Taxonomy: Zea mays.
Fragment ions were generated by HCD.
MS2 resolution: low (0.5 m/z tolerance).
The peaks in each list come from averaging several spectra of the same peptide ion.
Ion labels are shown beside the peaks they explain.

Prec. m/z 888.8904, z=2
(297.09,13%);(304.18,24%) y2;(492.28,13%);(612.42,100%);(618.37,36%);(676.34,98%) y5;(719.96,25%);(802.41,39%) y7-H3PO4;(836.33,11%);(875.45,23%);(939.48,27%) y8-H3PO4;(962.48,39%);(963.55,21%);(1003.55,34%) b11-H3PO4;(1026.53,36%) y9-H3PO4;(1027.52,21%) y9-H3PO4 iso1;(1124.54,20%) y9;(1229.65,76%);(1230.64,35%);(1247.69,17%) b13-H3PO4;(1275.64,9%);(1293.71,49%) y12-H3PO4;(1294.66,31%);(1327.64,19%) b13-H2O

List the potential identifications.
VASQPGISHGS(+79.97)PM(+15.99)QER (prob. 0.98)